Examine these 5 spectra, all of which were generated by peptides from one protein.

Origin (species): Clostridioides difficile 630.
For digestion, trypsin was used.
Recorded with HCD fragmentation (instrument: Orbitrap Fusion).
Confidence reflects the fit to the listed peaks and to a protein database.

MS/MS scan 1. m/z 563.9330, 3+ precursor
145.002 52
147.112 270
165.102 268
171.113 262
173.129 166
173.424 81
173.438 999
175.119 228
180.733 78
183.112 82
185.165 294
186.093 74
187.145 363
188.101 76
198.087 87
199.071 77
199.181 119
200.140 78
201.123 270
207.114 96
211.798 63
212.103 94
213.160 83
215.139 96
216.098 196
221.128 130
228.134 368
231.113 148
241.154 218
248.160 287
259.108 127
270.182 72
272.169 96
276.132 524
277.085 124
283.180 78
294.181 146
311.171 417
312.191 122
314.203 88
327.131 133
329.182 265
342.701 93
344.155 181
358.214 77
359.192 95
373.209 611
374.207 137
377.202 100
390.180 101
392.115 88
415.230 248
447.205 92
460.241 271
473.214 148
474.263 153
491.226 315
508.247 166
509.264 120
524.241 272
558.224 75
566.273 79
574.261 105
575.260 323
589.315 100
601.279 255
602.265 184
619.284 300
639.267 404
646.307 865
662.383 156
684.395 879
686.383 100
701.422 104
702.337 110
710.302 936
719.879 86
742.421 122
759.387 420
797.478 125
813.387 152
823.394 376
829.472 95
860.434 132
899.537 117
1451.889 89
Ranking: {"FQNTQFTIADM[+15.9949]ETK": "near certain"}
Interpreted peaks: {"147.112": "y1", "248.160": "y2", "377.202": "y3", "524.241": "y4", "639.267": "y5", "710.302": "y6", "823.394": "y7", "276.132": "b2", "390.180": "b3", "491.226": "b4", "619.284": "b5", "359.192": "y3-H2O", "460.241": "y4-CH4SO", "646.307": "y6-CH4SO", "759.387": "y7-CH4SO", "860.434": "y8-CH4SO", "259.108": "b2-NH3", "473.214": "b4-H2O", "601.279": "b5-H2O", "602.265": "b5-NH3", "344.155": "int. QNT", "392.115": "int. DM[+15.9949]E"}

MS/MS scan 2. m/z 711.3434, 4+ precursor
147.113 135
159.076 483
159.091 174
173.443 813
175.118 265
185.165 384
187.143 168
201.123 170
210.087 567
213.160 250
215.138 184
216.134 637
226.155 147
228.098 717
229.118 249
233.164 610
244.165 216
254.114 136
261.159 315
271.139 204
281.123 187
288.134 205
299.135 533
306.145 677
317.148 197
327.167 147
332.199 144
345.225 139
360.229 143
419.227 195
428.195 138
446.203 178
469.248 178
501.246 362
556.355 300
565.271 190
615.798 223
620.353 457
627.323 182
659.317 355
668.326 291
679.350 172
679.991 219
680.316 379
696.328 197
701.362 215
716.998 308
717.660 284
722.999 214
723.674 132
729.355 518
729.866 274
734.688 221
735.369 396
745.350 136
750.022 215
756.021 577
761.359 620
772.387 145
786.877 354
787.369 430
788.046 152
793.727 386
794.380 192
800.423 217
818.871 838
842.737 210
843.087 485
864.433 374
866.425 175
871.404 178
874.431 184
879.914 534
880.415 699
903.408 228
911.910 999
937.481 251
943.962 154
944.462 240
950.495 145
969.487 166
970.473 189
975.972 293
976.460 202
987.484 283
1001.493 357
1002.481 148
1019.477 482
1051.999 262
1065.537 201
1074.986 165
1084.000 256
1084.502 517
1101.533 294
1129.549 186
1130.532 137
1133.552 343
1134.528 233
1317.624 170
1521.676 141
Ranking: {"GTSAFIVESKWDGFSTGAHEDKM[+15.9949]GIR": "near certain"}
Interpreted peaks: {"175.118": "y1", "345.225": "y3", "620.353": "y5", "735.369": "y6", "864.433": "y7", "1001.493": "y8", "501.246": "y8^2", "1129.549": "y10", "565.271": "y10^2", "615.798": "y11^2", "1317.624": "y12", "659.317": "y12^2", "761.359": "y14^2", "818.871": "y15^2", "911.910": "y16^2", "975.972": "y17^2", "1019.477": "y18^2", "679.991": "y18^3", "1084.000": "y19^2", "722.999": "y19^3", "1133.552": "y20^2", "756.021": "y20^3", "793.727": "y21^3", "842.737": "y22^3", "866.425": "y23^3", "159.076": "b2", "317.148": "b4", "556.355": "y5-CH4SO", "800.423": "y7-CH4SO", "937.481": "y8-CH4SO", "469.248": "y8-CH4SO^2", "1065.537": "y10-CH4SO", "729.355": "y14-CH4SO^2", "786.877": "y15-CH4SO^2", "879.914": "y16-CH4SO^2", "903.408": "y16-NH3^2", "943.962": "y17-CH4SO^2", "987.484": "y18-CH4SO^2", "1051.999": "y19-CH4SO^2", "1074.986": "y19-H2O^2", "1101.533": "y20-CH4SO^2", "228.098": "b3-H2O", "299.135": "b4-H2O", "446.203": "b5-H2O", "874.431": "b9-H2O", "288.134": "int. SAF-H2O", "306.145": "int. SAF", "332.199": "int. AFI", "360.229": "int. FIV", "419.227": "int. SAFI", "159.091": "imm. W", "880.415": "y16-CH4SO^2 isotope", "944.462": "y17-CH4SO^2 isotope", "1084.502": "y19^2 isotope"}

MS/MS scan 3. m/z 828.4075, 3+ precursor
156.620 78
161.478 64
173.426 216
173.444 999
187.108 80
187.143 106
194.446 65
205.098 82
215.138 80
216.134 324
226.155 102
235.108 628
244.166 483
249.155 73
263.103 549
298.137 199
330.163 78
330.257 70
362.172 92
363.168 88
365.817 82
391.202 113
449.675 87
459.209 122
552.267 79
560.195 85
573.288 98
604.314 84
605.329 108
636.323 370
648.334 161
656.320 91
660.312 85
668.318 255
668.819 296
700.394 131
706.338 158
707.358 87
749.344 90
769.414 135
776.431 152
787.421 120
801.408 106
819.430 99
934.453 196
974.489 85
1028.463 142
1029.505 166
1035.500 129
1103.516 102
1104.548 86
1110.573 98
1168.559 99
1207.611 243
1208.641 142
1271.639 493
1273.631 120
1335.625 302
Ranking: {"DFVSKELDTLPAEM[+15.9949]DKTGVM[+15.9949]PK": "near certain"}
Interpreted peaks: {"244.166": "y2", "391.202": "y3", "648.334": "y6", "776.431": "y7", "1335.625": "y12", "668.318": "y12^2", "263.103": "b2", "362.172": "b3", "706.338": "b6", "819.430": "b7", "934.453": "b8", "1035.500": "b9", "226.155": "y2-H2O", "1271.639": "y12-CH4SO", "636.323": "y12-CH4SO^2", "801.408": "b7-H2O", "235.108": "a2", "298.137": "int. PAE", "459.209": "int. ELDT", "668.819": "y12^2 isotope"}

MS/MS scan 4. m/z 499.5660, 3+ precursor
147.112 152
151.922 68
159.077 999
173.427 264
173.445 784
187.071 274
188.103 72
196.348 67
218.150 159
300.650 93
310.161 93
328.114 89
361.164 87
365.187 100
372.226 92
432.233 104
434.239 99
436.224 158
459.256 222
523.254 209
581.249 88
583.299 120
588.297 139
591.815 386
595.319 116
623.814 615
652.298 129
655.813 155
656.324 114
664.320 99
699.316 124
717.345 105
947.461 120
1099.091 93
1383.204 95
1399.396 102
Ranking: {"DAGM[+15.9949]RVAQESAM[+15.9949]AK": "near certain"}
Interpreted peaks: {"147.112": "y1", "218.150": "y2", "365.187": "y3", "436.224": "y4", "523.254": "y5", "652.298": "y6", "655.813": "y12^2", "187.071": "b2", "717.345": "b7", "372.226": "y4-CH4SO", "459.256": "y5-CH4SO", "588.297": "y6-CH4SO", "623.814": "y12-CH4SO^2", "699.316": "b7-H2O", "159.077": "a2", "361.164": "int. GM[+15.9949]R"}

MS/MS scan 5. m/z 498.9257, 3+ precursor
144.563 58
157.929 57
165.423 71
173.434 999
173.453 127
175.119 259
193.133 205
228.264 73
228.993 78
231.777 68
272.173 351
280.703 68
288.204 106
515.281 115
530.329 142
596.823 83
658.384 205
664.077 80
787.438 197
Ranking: {"[+42.0106]-M[+15.9949]LYNKEQELLR": "near certain"}
Interpreted peaks: {"175.119": "y1", "288.204": "y2", "530.329": "y4", "658.384": "y5", "787.438": "y6", "515.281": "y8^2", "596.823": "y9^2"}

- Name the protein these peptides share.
  Acyl-CoA dehydrogenase, short-chain specific (acdB, Q188I5).

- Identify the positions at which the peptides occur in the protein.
  MLYNKEQELLR (1-11), DFVSKELDTLPAEMDKTGVMPK (16-37), GTSAFIVESKWDGFSTGAHEDKMGIR (178-203), FQNTQFTIADMETK (276-289), DAGMRVAQESAMAK (305-318).

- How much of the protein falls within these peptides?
  23% of the protein: 87 of 377 residues.